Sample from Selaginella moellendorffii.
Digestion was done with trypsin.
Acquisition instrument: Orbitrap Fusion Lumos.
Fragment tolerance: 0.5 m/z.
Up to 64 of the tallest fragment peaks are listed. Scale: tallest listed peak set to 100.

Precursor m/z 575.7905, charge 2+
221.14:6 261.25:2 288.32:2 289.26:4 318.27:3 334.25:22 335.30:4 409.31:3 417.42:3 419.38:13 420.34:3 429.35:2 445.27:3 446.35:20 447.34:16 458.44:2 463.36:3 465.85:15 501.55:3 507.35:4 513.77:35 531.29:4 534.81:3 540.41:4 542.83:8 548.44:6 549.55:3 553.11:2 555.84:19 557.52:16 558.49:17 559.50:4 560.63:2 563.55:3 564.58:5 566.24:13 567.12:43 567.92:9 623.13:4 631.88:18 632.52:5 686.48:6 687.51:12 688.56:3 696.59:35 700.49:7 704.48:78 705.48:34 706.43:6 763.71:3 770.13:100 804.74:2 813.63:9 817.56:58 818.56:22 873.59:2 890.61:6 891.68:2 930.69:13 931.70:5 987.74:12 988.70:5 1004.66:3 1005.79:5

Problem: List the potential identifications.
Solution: YGLLEEGQNK 99%

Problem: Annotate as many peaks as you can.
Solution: 221.14 is b2; 261.25 is y2; 288.32 is y5^2; 334.25 is b3; 409.31 is y7^2; 419.38 is a4; 446.35 is y4; 447.34 is b4; 465.85 is y8^2; 548.44 is a5; 558.49 is b5-18; 559.50 is b5-18 13C; 567.12 is parent-18^2; 686.48 is y6-18; 687.51 is b6-18; 688.56 is b6-18 13C; 704.48 is y6; 817.56 is y7; 818.56 is y7 13C; 873.59 is b8-17; 890.61 is b8; 891.68 is b8 13C; 930.69 is y8; 931.70 is y8 13C; 987.74 is y9; 988.70 is y9 13C; 1004.66 is b9